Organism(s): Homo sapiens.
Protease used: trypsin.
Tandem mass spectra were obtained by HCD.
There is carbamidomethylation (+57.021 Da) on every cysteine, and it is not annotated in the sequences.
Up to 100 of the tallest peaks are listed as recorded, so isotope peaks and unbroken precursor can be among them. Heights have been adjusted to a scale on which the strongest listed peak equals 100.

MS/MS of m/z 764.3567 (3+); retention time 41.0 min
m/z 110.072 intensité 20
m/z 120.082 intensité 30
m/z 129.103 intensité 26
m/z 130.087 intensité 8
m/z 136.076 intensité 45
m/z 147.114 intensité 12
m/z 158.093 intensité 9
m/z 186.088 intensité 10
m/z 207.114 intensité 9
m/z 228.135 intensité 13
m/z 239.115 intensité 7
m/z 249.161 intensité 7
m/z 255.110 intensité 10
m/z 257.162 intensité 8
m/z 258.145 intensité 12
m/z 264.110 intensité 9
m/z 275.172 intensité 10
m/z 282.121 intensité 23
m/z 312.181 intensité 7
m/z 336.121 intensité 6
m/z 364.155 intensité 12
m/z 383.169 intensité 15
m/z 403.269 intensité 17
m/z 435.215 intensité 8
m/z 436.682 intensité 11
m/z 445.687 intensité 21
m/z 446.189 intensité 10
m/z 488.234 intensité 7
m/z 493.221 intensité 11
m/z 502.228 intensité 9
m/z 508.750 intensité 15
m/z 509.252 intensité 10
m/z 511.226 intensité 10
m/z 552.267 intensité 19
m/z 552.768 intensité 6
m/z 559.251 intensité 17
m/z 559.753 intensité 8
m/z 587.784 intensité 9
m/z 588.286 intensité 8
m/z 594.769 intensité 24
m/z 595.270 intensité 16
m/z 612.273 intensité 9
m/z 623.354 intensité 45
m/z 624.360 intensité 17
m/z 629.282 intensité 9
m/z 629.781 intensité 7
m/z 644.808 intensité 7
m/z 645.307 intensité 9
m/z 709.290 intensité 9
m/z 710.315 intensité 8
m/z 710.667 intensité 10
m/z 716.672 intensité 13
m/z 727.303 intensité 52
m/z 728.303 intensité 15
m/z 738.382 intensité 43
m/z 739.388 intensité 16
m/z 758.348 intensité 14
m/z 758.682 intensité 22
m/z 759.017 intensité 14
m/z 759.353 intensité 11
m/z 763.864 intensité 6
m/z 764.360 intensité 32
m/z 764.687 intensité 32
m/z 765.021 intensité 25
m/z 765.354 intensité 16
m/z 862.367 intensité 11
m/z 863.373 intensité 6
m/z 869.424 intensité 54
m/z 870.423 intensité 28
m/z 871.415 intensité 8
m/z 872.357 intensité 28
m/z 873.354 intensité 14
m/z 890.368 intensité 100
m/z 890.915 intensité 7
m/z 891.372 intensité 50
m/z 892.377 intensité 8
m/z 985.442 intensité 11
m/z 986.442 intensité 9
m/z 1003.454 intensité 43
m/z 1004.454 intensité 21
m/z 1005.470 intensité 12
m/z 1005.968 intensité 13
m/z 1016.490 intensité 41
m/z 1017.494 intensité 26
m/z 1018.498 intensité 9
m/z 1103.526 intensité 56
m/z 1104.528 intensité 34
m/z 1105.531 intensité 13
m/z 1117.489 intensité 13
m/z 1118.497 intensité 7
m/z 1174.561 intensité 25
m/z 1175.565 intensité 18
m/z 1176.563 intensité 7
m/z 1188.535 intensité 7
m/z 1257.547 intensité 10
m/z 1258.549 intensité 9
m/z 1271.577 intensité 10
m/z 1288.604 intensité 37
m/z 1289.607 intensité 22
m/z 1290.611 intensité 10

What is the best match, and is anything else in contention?
#1 SGHTQTDYINASFMDGYKQK 0.99

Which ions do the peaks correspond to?
110.072 [Imm-H]; 120.082 [Imm-F]; 129.103 [y1-18]; 130.087 [y1-17]; 136.076 [Imm-Y]; 147.114 [y1]; 158.093 [int NA-28]; 186.088 [int NA]; 228.135 [int IN]; 239.115 [int HT]; 257.162 [y2-18]; 258.145 [y2-17]; 264.110 [b3-18]; 275.172 [y2]; 282.121 [b3]; 312.181 [y5(2+)]; 336.121 [int DGY]; 364.155 [b7(2+)]; 383.169 [b4]; 403.269 [y3]; 435.215 [y7(2+)]; 436.682 [b8-18(2+)]; 445.687 [b8(2+)]; 446.189 [int TQTD]; 493.221 [b5-18]; 502.228 [b9(2+)]; 508.750 [y8(2+)]; 509.252 [y8(2+) 13C]; 511.226 [b5]; 552.267 [y9(2+)]; 552.768 [y9(2+) 13C]; 559.251 [b10(2+)]; 559.753 [b10(2+) 13C]; 587.784 [y10(2+)]; 588.286 [y10(2+) 13C]; 594.769 [b11(2+)]; 595.270 [b11(2+) 13C]; 612.273 [b6]; 623.354 [y5]; 624.360 [y5 13C]; 629.282 [b12-18(2+)]; 629.781 [b12-18(2+) 13C]; 644.808 [y11(2+)]; 645.307 [y11(2+) 13C]; 709.290 [b7-18]; 727.303 [b7]; 728.303 [b7 13C]; 738.382 [y6]; 739.388 [y6 13C]; 758.348 [precursor-18(3+)]; 758.682 [precursor-17(3+)]; 759.017 [precursor-17(3+) 13C]; 759.353 [precursor-17(3+) 13C2]; 862.367 [a8]; 863.373 [a8 13C]; 869.424 [y7]; 870.423 [y7 13C]; 872.357 [b8-18]; 873.354 [b8-18 13C]; 890.368 [b8]; 890.915 [y15(2+)]; 891.372 [b8 13C]; 892.377 [b8 13C2]; 985.442 [b9-18]; 986.442 [b9-18 13C]; 1003.454 [b9]; 1004.454 [b9 13C]; 1005.470 [y17(2+)]; 1005.968 [y17(2+) 13C]; 1016.490 [y8]; 1017.494 [y8 13C]; 1018.498 [y8 13C2]; 1103.526 [y9]; 1104.528 [y9 13C]; 1105.531 [y9 13C2]; 1117.489 [b10]; 1118.497 [b10 13C]; 1174.561 [y10]; 1175.565 [y10 13C]; 1176.563 [y10 13C2]; 1188.535 [b11]; 1257.547 [b12-18]; 1258.549 [b12-18 13C]; 1271.577 [y11-17]; 1288.604 [y11]; 1289.607 [y11 13C]; 1290.611 [y11 13C2]

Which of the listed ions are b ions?
b3, b4, b5, b6, b7, b8, b9, b10 and b11.

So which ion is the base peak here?
At m/z 890.368: b8, corresponding to the first 8 residues (SGHTQTDY), charge 1+.

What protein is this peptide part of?
Tyrosine-protein phosphatase non-receptor type 9 (PTPN9, P43378), residues 350 to 369.